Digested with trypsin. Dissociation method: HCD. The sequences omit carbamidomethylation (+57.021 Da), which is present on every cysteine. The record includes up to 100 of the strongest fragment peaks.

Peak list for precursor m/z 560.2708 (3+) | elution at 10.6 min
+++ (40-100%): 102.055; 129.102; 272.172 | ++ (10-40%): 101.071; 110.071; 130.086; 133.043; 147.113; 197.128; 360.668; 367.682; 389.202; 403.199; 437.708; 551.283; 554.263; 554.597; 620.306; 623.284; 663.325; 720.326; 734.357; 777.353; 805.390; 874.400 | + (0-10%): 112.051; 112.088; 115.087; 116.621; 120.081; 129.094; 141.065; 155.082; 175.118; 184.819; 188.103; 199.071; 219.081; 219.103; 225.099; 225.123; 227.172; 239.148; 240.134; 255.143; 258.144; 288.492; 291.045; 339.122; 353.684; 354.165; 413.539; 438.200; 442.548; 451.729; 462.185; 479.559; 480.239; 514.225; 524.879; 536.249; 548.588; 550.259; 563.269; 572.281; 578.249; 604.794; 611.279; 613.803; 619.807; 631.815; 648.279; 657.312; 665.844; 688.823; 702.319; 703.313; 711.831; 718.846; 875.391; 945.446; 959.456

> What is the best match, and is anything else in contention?
[Gln->pyro-Glu]-QLESHRAPGPSTCQK (99%)

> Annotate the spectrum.
101.071 imm(Q); 102.055 imm(E); 110.071 imm(H); 112.088 imm(R-NH3); 129.102 y1-H2O; 130.086 y1-NH3; 133.043 imm(C(cam)); 147.113 y1; 155.082 internal-PG; 197.128 a2; 225.099 internal-SH; 225.123 b2; 258.144 y2-NH3; 354.165 b3; 360.668 y6++; 367.682 b6++; 403.199 b7++; 437.708 y8++; 442.548 y12+++; 451.729 b8++; 480.239 b9++; 536.249 y4; 550.259 a5; 551.283 y10++; 554.263 prec-H2O+++; 554.597 prec-NH3+++; 563.269 b11-H2O++; 572.281 b11++; 578.249 b5; 613.803 b12-H2O++; 619.807 y11++; 623.284 y5; 663.325 y12++; 702.319 y6-H2O; 703.313 y6-NH3; 718.846 y13-H2O++; 720.326 y6; 734.357 b6; 777.353 y7; 805.390 b7; 874.400 y8; 945.446 y9; 959.456 b9